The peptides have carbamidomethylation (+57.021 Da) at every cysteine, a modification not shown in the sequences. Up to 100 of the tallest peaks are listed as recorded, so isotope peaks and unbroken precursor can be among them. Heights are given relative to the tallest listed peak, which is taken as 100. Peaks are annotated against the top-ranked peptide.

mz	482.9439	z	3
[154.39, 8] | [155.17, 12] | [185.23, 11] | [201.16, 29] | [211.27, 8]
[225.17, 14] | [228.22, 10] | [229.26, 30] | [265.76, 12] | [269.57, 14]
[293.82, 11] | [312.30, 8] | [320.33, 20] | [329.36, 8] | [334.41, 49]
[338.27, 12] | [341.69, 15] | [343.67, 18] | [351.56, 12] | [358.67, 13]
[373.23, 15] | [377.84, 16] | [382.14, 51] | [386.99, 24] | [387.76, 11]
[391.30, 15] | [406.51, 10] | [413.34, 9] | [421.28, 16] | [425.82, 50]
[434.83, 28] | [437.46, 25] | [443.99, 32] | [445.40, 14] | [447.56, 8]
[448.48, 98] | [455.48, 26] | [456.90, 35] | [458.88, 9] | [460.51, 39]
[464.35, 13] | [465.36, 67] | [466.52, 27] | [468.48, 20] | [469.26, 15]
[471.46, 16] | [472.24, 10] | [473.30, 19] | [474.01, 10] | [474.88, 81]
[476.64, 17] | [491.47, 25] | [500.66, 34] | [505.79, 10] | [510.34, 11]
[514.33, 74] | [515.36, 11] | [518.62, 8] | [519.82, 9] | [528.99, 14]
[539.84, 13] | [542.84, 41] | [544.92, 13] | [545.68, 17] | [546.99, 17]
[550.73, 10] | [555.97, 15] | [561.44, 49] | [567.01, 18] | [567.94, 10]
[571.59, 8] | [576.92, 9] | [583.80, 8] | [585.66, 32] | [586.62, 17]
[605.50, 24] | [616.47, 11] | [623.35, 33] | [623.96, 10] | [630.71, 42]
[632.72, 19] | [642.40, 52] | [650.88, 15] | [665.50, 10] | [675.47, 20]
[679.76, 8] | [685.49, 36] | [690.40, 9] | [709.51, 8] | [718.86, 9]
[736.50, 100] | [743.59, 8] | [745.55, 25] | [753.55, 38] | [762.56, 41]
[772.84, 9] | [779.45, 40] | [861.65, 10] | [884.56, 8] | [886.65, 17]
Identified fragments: 329.36 (y6-H2O^2+) | 338.27 (y6^2+) | 382.14 (y7^2+) | 386.99 (b7^2+) | 391.30 (y3) | 443.99 (b8^2+) | 448.48 (y4) | 500.66 (b9^2+) | 528.99 (b10^2+) | 561.44 (y5) | 585.66 (b11^2+) | 675.47 (y6) | 685.49 (b6) | 762.56 (y7) | 861.65 (y8) | 886.65 (b8)
Call: KGWLTVSNIGIMK
Probability: 99%
Formula: C66H111N17O17S; Theoretical neutral mass: 1445.8065 Da; Mass error: +2.4 ppm; Intensity explained: 22%; Backbone bonds with an ion: 7 of 12; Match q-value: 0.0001; From protein: Dynamin-3 (Dnm3, Q8BZ98); Precursor neutral mass: 1445.810 Da; Residues the ladder does not order: K1-T5, M12-K13

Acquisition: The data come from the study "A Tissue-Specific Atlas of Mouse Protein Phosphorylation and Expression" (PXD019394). The sample originates from Mus musculus. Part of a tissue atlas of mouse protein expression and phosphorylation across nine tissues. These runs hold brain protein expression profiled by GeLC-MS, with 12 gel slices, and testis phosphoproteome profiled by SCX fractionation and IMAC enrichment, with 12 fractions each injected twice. Proteins were cut into peptides with trypsin. Mass spectrometer LTQ Orbitrap, fragmentation CID. Low-resolution MS/MS; allow 0.5 m/z on fragment masses.